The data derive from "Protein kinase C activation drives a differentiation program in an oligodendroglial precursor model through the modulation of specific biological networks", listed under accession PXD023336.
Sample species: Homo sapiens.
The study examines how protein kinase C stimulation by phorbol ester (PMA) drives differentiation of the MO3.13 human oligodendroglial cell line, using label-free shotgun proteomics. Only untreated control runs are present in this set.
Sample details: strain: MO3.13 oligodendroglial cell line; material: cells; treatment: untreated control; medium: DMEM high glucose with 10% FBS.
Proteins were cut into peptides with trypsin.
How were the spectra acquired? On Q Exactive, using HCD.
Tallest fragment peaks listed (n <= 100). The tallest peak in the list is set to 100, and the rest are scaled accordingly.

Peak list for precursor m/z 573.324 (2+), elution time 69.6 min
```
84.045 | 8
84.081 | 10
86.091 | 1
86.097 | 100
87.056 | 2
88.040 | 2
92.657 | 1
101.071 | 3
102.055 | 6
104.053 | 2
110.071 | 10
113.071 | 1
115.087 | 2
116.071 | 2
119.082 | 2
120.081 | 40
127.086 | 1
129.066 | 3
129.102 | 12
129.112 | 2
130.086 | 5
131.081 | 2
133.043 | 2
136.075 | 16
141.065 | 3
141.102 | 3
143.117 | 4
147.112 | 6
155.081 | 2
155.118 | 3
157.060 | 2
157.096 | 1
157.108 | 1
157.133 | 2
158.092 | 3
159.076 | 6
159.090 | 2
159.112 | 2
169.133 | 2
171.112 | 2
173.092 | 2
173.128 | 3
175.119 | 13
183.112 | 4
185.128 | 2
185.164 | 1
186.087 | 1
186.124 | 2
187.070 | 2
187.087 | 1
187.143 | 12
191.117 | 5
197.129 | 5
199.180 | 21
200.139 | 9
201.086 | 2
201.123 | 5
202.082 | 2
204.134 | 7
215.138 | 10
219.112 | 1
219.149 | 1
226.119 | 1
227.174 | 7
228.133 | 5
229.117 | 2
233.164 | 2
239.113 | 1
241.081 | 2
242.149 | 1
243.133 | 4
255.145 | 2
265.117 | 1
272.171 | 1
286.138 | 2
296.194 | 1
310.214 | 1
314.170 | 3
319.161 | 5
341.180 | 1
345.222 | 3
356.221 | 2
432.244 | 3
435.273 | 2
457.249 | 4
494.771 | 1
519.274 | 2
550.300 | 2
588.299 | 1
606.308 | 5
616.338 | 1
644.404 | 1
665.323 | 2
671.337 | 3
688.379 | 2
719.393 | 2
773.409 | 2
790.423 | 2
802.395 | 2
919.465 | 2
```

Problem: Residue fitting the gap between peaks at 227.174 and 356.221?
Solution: Difference 129.047, in line with glutamate (E) (residue mass 129.043).

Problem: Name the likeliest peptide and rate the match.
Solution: LLEAISSLDGK, probability 99%

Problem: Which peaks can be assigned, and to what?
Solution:
84.045  immonium E-H2O
84.081  immonium K-NH3
86.097  immonium L/I
88.040  immonium D
102.055  immonium E
129.102  y1-H2O
130.086  y1-NH3
147.112  y1
186.124  y2-H2O
199.180  a2
204.134  y2
227.174  b2
286.138  internal LDG
314.170  internal LEA
319.161  y3
356.221  b3
432.244  y4
519.274  y5
588.299  y6-H2O
606.308  y6
719.393  y7
773.409  y8-NH3
790.423  y8
919.465  y9

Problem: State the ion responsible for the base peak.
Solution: m/z 86.097 represents immonium L/I, namely the immonium ion of leucine or isoleucine.

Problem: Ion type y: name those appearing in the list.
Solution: y1, y2, y3, y4, y5, y6, y7, y8 and y9.